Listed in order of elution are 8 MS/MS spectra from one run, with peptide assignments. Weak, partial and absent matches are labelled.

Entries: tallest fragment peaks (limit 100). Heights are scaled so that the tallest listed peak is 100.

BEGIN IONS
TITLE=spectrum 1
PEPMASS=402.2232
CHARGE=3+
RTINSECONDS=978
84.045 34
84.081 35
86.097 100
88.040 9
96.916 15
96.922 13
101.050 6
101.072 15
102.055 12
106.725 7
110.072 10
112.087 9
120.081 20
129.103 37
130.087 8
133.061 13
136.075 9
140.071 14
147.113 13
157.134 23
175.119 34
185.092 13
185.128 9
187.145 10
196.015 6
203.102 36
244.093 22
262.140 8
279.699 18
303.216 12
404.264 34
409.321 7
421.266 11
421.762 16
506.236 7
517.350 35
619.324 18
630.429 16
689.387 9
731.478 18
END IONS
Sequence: TEDQTLITKR
P(correct): 0.99
Error: +1.5 ppm
Bond coverage: 6 of 9
Order not fixed by the main ion series: T1-Q4
Fragment ions: Imm-E-H2O 84.045, Imm-K-NH3 84.081, Imm-L/I 86.097, Imm-D 88.040, Imm-Q 101.072, Imm-E 102.055, Imm-R-NH3 112.087, y1 175.119, a2 203.102, DQ internal 244.093, y2 303.216, y3 404.264, y7-H2O^2 421.266, y7-NH3^2 421.762, y4 517.350, y5 630.429, y6 731.478

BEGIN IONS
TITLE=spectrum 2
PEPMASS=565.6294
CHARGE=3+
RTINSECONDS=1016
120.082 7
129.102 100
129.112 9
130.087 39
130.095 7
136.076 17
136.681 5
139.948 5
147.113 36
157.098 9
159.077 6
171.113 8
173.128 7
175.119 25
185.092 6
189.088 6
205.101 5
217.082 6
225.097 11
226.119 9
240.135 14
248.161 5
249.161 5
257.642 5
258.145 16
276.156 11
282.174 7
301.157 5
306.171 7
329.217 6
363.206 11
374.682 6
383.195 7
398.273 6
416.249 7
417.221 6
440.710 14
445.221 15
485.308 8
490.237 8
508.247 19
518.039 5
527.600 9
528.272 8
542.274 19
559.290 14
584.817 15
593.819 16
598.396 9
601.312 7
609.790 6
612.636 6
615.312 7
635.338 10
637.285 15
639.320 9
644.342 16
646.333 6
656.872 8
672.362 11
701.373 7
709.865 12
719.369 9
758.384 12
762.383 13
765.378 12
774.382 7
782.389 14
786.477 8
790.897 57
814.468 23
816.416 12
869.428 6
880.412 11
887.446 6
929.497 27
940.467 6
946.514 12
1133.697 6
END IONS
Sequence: no confident match

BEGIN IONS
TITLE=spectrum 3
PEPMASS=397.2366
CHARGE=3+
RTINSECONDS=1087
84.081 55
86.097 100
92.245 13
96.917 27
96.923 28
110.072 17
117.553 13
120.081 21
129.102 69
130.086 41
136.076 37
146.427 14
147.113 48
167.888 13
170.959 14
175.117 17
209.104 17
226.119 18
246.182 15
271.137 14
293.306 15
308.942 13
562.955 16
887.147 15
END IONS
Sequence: unidentified

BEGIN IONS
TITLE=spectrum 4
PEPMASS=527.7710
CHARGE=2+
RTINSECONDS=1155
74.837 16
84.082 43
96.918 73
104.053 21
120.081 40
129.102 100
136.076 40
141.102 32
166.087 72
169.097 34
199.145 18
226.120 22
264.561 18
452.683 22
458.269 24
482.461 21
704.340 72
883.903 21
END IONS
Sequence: RTLSMDKGF
P(correct): 0.90
Error: -0.3 ppm
Bond coverage: 3 of 8
Order not fixed by the main ion series: R1-S4, M5-D6, K7-G8
Fragment ions: Imm-K-NH3 84.082, Imm-M 104.053, Imm-F 120.081, y1 166.087, b4 458.269, b6 704.340

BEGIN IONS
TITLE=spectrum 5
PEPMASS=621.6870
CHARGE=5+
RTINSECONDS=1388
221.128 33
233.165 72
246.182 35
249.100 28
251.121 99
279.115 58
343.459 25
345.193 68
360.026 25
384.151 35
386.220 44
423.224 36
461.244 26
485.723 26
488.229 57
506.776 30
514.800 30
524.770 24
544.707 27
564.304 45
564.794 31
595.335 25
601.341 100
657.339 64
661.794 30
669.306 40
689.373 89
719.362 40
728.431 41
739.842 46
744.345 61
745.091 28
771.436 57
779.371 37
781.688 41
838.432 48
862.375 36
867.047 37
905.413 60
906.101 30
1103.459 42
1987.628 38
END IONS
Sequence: unknown

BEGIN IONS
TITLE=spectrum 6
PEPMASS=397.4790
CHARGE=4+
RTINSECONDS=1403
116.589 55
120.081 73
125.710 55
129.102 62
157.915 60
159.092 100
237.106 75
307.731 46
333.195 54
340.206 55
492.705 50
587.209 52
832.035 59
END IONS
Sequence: KKEAISDLQQLWK
P(correct): 0.60
Fragment ions: b2^2 129.102, Imm-W 159.092, y2 333.195

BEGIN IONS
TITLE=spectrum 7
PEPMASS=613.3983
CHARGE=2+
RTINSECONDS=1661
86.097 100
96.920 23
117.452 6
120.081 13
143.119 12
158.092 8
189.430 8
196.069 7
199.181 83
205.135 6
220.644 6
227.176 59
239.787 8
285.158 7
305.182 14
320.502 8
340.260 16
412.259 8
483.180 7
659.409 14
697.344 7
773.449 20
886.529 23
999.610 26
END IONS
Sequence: LLSEVKKLAPK
P(correct): 0.60
Fragment ions: Imm-L/I 86.097, a2 199.181, b2 227.176, y9 999.610

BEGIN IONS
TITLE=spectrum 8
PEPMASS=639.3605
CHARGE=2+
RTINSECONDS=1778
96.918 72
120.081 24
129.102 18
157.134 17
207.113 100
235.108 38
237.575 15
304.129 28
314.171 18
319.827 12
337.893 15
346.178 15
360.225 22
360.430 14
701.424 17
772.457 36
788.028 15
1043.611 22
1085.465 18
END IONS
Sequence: SFSALAELVAAAK
P(correct): 0.90
Error: +2.9 ppm
Bond coverage: 4 of 12
Order not fixed by the main ion series: S1-F2, S3-L5, E7-V9, A10-K13
Fragment ions: Imm-F 120.081, y1-H2O 129.102, a2 207.113, b2 235.108, b3-H2O 304.129, LAE internal 314.171, y4 360.225, y7 701.424, y8 772.457, y11 1043.611

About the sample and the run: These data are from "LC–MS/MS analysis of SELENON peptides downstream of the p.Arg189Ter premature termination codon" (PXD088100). Organism(s): Homo sapiens. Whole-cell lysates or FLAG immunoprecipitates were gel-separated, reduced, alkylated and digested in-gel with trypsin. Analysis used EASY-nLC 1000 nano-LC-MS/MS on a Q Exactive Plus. Protein digestion was performed with trypsin. The method of fragmentation was HCD.